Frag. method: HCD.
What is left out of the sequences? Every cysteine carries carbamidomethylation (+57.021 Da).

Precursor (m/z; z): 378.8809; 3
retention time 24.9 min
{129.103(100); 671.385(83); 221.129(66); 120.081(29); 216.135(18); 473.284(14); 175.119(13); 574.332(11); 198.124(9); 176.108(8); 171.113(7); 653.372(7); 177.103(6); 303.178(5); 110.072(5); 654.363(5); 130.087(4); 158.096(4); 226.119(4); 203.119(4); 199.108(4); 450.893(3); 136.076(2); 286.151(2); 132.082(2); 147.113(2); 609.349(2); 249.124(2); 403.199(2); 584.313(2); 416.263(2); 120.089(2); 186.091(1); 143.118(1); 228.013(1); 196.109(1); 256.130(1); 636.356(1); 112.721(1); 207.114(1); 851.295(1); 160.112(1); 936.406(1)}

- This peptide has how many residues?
  10 residues in total.

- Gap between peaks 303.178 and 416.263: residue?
  A gap of 113.085 fits leucine or isoleucine (L/I), residue mass 113.084.

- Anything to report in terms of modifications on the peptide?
  No modification to report.

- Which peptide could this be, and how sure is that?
  TFSKPTGLQR
P(correct): 0.99

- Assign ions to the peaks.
  120.081: Imm-F, 143.118: int(GL-CO), 171.113: int(GL), 175.119: y1, 198.124: int(SK-H2O), 199.108: int(PT), 216.135: int(SK), 221.129: a2, 249.124: b2, 256.130: int(PTG), 286.151: y2-NH3, 303.178: y2, 416.263: y3, 473.284: y4, 574.332: y5, 653.372: y6-H2O, 654.363: y6-NH3, 671.385: y6

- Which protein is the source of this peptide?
  Sodium-dependent multivitamin transporter (SLC5A6, Q9Y289), residues 512 to 521.

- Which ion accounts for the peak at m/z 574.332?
  Identity of m/z 574.332: y5 - the last 5 residues (TGLQR), charge 1+.